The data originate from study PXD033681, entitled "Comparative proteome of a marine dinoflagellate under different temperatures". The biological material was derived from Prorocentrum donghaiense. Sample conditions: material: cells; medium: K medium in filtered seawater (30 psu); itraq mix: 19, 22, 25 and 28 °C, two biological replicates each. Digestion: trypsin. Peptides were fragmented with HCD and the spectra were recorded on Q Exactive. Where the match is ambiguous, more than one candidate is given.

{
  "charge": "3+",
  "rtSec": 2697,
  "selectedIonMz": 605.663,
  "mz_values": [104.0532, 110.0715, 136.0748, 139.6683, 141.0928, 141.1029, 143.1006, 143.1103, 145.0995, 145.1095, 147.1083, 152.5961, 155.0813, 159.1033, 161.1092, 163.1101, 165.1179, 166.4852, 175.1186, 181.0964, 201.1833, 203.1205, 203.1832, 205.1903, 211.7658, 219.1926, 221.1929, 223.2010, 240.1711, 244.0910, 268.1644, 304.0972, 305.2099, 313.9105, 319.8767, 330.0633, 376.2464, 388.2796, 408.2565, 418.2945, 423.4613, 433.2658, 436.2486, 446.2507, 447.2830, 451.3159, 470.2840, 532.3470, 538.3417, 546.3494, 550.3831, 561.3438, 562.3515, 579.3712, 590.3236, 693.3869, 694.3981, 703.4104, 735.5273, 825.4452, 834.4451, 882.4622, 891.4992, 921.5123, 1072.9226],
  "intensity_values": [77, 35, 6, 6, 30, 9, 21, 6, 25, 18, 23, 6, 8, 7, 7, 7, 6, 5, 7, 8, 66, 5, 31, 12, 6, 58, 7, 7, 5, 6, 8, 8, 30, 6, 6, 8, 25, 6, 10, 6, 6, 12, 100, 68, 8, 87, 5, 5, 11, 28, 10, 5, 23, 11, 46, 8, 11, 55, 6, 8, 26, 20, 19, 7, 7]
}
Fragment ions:
  104.0532 imm(M)
  268.1644 int. PGI
  305.2099 whole tag
  408.2565 a1
  436.2486 b1
  451.3159 y1
  562.3515 y2-NH3
  579.3712 y2
  590.3236 b3
  694.3981 y3
  703.4104 b4
  825.4452 y4
  834.4451 b5
  882.4622 y5
Best hit: (itraq8)-MPGIMVGMDQK(itraq8), probability 99%
Chemical formula: C64[13C]14H135N19[15N]2O21S3
Calculated mass: 1813.9714 Da
Share of listed intensity explained: 42%
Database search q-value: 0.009
Precursor neutral mass: 1813.967 Da
Residues whose order the peaks leave open: P2-G3